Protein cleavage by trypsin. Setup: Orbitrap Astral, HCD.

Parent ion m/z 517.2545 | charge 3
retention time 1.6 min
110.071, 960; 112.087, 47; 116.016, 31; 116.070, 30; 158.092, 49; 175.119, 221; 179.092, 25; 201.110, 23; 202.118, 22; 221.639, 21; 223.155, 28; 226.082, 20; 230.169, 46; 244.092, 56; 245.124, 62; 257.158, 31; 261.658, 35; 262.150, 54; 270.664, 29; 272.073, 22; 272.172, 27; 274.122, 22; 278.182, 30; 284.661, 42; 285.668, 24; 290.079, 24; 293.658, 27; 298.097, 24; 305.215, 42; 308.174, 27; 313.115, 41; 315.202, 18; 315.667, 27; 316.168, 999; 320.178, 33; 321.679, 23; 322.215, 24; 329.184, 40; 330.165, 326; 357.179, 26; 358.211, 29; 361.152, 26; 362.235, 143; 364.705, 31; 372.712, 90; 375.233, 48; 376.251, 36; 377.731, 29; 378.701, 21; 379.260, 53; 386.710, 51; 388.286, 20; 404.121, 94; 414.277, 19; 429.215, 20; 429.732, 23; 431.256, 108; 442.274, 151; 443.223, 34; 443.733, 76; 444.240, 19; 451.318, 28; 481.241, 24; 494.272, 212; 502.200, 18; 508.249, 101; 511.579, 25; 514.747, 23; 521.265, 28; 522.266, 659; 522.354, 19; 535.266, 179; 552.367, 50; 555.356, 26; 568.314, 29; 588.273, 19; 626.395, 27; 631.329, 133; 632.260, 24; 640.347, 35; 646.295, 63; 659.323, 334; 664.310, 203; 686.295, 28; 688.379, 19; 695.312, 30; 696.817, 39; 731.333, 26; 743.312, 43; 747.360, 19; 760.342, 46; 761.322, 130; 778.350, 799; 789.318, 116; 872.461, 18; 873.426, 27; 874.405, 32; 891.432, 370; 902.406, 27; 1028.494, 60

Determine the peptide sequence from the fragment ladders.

Precursor record: m/z 517.2545 | charge 3+ | neutral mass 1548.742 Da.

y ions read from the C-terminal end; the starting point is water plus a proton (19.018):
y1 175.119: +156.101 = R
y2 262.150: +87.031 = S
y3 375.233: +113.083 = L/I
y4 535.266: +160.033 = C(+57.02)
y5 664.310: +129.044 = E
y6 778.350: +114.040 = N
y7 891.432: +113.082 = L/I
y8 1028.494: +137.062 = H
End of the y ladder to MH+: 521.25 = a gap, perhaps C(+57.02) + G, after taking off the terminal +304.21

b series, read from the N-terminus, beginning at a proton (1.007):
b1 362.235: +361.228 = G with the terminal +304.21
b2 522.266: +160.031 = C(+57.02)
b3 659.323: +137.057 = H

The match is the peptide (+304.21)-GC(+57.02)HINEC(+57.02)LSR. Its calculated mass is 1548.746 Da. Telling L from I takes more than these masses.

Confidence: near certain
Marked peaks:
110.071  imm(H)
778.350  y6
522.266  b2
891.432  y7
659.323  b3
330.165  b3(2+)
175.119  y1
494.272  a2
664.310  y5
535.266  y4
362.235  b1
631.329  a3
761.322  y6-NH3
508.249  b6(2+)
404.121  NEC(+57.02) internal
443.733  b5(2+)
646.295  y5-H2O
245.124  y2-NH3
1028.494  y8
244.092  NE internal
262.150  y2
386.710  b4(2+)
158.092  y1-NH3
375.233  y3
112.087  imm(R-NH3)
760.342  y6-H2O
305.215  cleaved tag
874.405  y7-NH3
358.211  y3-NH3
873.426  y7-H2O
357.179  INE internal
361.152  C(+57.02)LS internal
511.579  precursor-NH3(3+)
290.079  EC(+57.02) internal
298.097  C(+57.02)H internal
514.747  y8(2+)
274.122  C(+57.02)L internal
226.082  NE-H2O internal
588.273  b7(2+)